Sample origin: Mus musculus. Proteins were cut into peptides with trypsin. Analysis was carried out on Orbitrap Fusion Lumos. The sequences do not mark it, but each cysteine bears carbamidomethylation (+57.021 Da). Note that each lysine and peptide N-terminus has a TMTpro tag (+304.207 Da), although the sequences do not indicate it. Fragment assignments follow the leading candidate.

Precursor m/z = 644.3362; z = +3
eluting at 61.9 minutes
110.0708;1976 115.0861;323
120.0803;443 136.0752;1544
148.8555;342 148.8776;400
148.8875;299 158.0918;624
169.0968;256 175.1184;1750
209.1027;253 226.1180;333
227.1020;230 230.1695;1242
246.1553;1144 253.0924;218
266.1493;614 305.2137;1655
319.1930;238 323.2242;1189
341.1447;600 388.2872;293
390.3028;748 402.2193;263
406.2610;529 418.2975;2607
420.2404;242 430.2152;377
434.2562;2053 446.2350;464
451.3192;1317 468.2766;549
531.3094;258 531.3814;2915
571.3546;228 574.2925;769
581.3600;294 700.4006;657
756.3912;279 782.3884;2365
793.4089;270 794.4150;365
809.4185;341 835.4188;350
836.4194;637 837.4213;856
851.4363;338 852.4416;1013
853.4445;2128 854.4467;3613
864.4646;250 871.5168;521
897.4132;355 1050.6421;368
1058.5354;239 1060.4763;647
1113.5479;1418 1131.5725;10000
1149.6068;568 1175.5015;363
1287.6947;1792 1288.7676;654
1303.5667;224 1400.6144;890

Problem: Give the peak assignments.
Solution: 175.1184 is y1 +R; 246.1553 is y2 +A; 446.2350 is y4 +AE; 574.2925 is y5 +Q; 782.3884 is y7 +HA; 897.4132 is y8 +D; 1060.4763 is y9 +Y; 1175.5015 is y10 +D; 1303.5667 is y11 +Q; 1400.6144 is y12 +P; 418.2975 is b1 +I; 531.3814 is b2 +L; 871.5168 is b5 +PQD; 1149.6068 is b7 +YD; 158.0918 is y1-NH3; 390.3028 is a1; 341.1447 is internal-PQD; 110.0708 is imm. H; 136.0752 is imm. Y; 305.2137 is whole tag

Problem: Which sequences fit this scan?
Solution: ILPQDYDHAQAEAR
ID confidence: 99%

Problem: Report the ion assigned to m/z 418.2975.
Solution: m/z 418.2975 = b1; the first residue (I), charge 1+.